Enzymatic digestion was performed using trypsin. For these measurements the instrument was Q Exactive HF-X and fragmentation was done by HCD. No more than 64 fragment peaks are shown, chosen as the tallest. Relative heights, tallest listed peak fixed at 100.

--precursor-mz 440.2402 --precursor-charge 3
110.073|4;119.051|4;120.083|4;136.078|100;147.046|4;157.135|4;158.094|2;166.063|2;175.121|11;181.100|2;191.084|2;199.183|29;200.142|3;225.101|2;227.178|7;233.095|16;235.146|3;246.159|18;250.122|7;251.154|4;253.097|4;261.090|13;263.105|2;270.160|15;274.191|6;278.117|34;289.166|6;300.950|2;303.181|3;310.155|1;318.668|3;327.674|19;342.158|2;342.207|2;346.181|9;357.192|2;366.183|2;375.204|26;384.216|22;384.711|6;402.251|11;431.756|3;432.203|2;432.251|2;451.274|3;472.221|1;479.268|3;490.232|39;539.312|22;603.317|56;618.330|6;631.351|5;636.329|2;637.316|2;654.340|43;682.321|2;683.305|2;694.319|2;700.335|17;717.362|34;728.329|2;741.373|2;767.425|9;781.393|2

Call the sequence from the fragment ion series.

The precursor m/z of 440.2402 at charge 3+ translates to a neutral mass of 1317.699 Da.

y series, read from the C-terminus, starting from water plus a proton (19.018):
y1 175.121: +156.103 = R
y3 402.251: +227.130 = a gap that fits A + R, or L/I + N, or Q + V (order open)
y4 539.312: +137.061 = H
y5 654.340: +115.028 = D
y6 741.373: +87.033 = S
MH+ exceeds the last y ion by 577.33, corresponding to a gap of unknown composition

b series, N-terminal end first, starting from the mass of a proton (1.007):
b2 227.178: +226.171 = perhaps L/I + L/I
b3 342.207: +115.029 = D
b4 479.268: +137.061 = H

Across the two ladders, b 479.268 to the complement of y 741.373: 99.07 = V

Putting the steps together: [gap 226.171]DHVSDH[gap 227.130]R. This is not a full sequence.

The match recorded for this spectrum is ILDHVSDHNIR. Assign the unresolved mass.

226.171 Da is IL, whose residues add up to 226.168.
227.130 Da is NI, whose residues add up to 227.127.
The whole peptide comes to 1317.679 Da, against 1317.699 measured.

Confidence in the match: high
Explained peaks: 110.073 = Imm-H, 158.094 = y1-NH3, 175.121 = y1, 199.183 = a2, 227.178 = b2, 270.160 = y4²⁺, 318.668 = y5-H2O²⁺, 327.674 = y5²⁺, 342.207 = b3, 366.183 = internal LDH, 402.251 = y3, 451.274 = a4, 479.268 = b4, 539.312 = y4, 603.317 = y10²⁺, 636.329 = y5-H2O, 637.316 = y5-NH3, 654.340 = y5, 741.373 = y6